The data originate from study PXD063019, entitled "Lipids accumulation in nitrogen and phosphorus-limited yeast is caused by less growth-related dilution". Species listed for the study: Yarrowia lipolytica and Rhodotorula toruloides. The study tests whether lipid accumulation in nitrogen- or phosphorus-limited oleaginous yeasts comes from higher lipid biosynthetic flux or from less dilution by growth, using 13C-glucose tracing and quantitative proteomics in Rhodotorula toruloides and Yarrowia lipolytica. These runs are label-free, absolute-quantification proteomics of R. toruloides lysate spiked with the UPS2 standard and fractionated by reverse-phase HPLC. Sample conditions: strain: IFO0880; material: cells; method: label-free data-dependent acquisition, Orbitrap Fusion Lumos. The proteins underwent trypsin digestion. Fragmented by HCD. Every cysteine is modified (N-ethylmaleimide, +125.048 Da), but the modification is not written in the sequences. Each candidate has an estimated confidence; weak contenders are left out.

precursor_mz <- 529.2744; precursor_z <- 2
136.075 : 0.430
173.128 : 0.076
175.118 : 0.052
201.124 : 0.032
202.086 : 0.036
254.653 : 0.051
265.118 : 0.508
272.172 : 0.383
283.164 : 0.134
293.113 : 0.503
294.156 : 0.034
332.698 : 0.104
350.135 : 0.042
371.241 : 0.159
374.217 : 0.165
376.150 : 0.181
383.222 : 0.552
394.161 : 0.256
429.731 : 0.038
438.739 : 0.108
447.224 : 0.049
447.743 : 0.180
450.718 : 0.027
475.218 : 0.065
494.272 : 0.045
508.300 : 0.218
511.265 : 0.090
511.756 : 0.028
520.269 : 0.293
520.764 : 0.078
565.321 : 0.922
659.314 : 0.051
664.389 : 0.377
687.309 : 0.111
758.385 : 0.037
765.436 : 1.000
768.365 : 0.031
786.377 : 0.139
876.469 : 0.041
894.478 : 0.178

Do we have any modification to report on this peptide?
No, there is none to report.

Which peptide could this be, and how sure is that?
YETVGHVPR
Certainty: 0.99

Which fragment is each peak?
{"y7": 765.436, "y5": 565.321, "y7(2+)": 383.222, "a2": 265.118, "b2": 293.113, "immonium Y": 136.075, "y2": 272.172, "y6": 664.389, "precursor-18(2+)": 520.269, "b3": 394.161, "y4": 508.300, "b3-18": 376.150, "y8(2+)": 447.743, "y8": 894.478, "y7-18(2+)": 374.217, "y3": 371.241, "b7": 786.377, "y5(2+)": 283.164, "b6": 687.309, "y8-18(2+)": 438.739, "y6(2+)": 332.698, "precursor-17(2+)": 520.764, "TV-28 internal": 173.128, "b4-18": 475.218, "y1": 175.118, "a6": 659.314, "y4(2+)": 254.653, "y8-18": 876.469, "a7": 758.385, "VGH internal": 294.156, "TV internal": 201.124, "b7-18": 768.365}

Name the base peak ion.
m/z: 765.436 | Ion: y7 | Description: the last 7 residues (TVGHVPR), charge 1+

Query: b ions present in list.
b2, b3, b6 and b7.

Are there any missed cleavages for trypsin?
No missed cleavages.

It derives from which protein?
Eukaryotic translation initiation factor 3 subunit F (RHTO0S_02e01442g, A0A061AGY6, Rhodotorula toruloides), residues 248 to 256 (not unique: other genes encoding it, 2).